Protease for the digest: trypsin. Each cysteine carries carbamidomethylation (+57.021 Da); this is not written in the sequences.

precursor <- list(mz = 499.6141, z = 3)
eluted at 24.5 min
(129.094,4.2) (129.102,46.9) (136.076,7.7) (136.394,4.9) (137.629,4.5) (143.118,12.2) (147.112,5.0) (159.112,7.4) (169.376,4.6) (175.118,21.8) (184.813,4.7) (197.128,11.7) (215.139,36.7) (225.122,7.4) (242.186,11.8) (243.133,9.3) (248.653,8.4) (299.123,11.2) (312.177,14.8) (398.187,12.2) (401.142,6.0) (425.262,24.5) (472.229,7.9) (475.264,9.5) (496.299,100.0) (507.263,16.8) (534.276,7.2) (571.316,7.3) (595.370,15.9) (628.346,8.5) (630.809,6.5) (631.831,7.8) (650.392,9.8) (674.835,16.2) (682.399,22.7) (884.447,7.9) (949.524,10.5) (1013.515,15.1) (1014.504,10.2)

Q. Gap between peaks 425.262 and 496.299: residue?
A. Peak-to-peak difference 71.037; matches alanine (A), residue mass 71.037.

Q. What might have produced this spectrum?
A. ELLKPSM(+15.99)SVALHR - 99%

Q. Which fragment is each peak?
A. 175.118 [y1], 215.139 [a2], 225.122 [b2-H2O], 242.186 [LK internal], 243.133 [b2], 248.653 [y4²⁺], 312.177 [y2], 425.262 [y3], 475.264 [y9-CH4SO²⁺], 496.299 [y4], 507.263 [y9²⁺], 571.316 [y10²⁺], 595.370 [y5], 650.392 [b6-H2O], 682.399 [y6], 884.447 [b8-H2O], 949.524 [y9-CH4SO], 1013.515 [y9]

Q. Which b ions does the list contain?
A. b2.